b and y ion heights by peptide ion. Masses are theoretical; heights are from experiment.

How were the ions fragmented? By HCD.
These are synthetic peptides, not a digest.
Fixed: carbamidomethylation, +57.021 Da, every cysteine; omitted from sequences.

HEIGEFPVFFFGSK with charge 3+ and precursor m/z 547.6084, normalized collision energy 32
147.113 6 y(1)+
234.145 5 y(2)+
267.109 25 b(2)+
283.632 1 b(5)++
291.166 19 y(3)+
357.166 1 b(6)++
366.689 2 y(6)++
380.193 9 b(3)+
405.693 4 b(7)++
437.214 7 b(4)+
438.235 30 y(4)+
464.750 26 y(8)++
566.257 68 b(5)+
585.303 27 y(5)+
713.325 100 b(6)+
732.372 90 y(6)+
831.440 31 y(7)+
909.446 8 b(8)+
928.493 27 y(8)+
1056.515 1 b(9)+

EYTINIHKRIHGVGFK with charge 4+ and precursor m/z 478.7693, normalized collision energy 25
147.113 4 y(1)+
254.150 1 y(5)++
293.113 1 b(2)+
294.181 1 y(2)+
322.679 1 y(6)++
347.882 1 y(9)+++
351.203 2 y(3)+
393.568 3 y(10)+++
431.263 6 y(11)+++
450.271 1 y(4)+
457.272 2 y(8)++
469.277 71 y(12)+++
506.972 51 y(13)+++
521.319 4 y(9)++
540.655 100 y(14)+++
589.321 1 b(15)+++
589.849 7 y(10)++
595.009 4 y(15)+++
644.352 1 y(6)+
646.391 2 y(11)++
703.412 12 y(12)++
757.436 1 y(7)+
759.954 1 y(13)++
810.478 1 y(14)++

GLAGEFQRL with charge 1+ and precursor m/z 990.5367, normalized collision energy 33
171.113 10 b(2)+
242.150 19 b(3)+
288.203 24 y(2)+
299.171 10 b(4)+
416.262 19 y(3)+
428.214 43 b(5)+
563.330 100 y(4)+
575.282 23 b(6)+
703.341 21 b(7)+
749.394 12 y(6)+
820.431 27 y(7)+
859.442 74 b(8)+

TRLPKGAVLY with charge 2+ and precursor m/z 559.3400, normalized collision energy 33
182.081 43 y(1)+
258.156 27 b(2)+
295.165 82 y(2)+
298.698 7 b(5)++
327.208 6 b(6)++
362.727 64 b(7)++
371.240 51 b(3)+
394.234 1 y(3)+
412.261 97 b(8)++
468.293 11 b(4)+
468.803 60 b(9)++
596.388 75 b(5)+
650.387 2 y(6)+
653.409 23 b(6)+
724.446 71 b(7)+
747.440 5 y(7)+
823.515 100 b(8)+
860.524 5 y(8)+
936.599 15 b(9)+

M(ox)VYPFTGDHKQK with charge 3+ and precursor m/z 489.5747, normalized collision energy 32
138.089 5 y(2)++
147.113 32 y(1)+
247.111 38 b(2)+
270.666 18 y(4)++
275.171 17 y(2)+
403.266 12 y(3)+
407.214 9 y(7)++
410.174 26 b(3)+
480.749 25 y(8)++
529.275 100 y(9)++
540.325 38 y(4)+
610.807 27 y(10)++
712.374 34 y(6)+
755.343 8 b(6)+
813.421 67 y(7)+
960.490 38 y(8)+
1057.542 20 y(9)+

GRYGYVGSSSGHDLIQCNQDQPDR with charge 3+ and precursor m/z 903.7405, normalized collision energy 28
175.119 12 y(1)+
214.130 2 b(2)+
387.199 26 y(3)+
515.257 31 y(4)+
580.741 2 y(9)++
597.278 3 b(5)+
604.776 16 b(12)++
630.284 7 y(5)+
662.289 100 b(13)++
696.346 8 b(6)+
718.831 77 b(14)++
753.368 3 b(7)+
758.343 5 y(6)+
775.373 41 b(15)++
819.868 5 y(13)++
839.403 22 b(16)++
840.400 10 b(8)+
848.379 3 y(14)++
872.386 13 y(7)+
891.895 1 y(15)++
919.418 6 b(17)++
927.432 4 b(9)+
935.411 2 y(16)++
976.439 4 b(18)++
1007.438 3 y(18)++
1014.464 4 b(10)+
1032.416 24 y(8)+
1040.469 4 b(19)++
1056.972 1 y(19)++
1071.485 10 b(11)+
1097.982 15 b(20)++
1160.475 38 y(9)+
1162.011 10 b(21)++
1208.544 3 b(12)+
1248.546 3 y(22)++
1268.051 5 b(23)++
1273.559 17 y(10)+
1323.571 3 b(13)+
1386.643 9 y(11)+
1501.670 8 y(12)+
1549.739 5 b(15)+
1677.798 1 b(16)+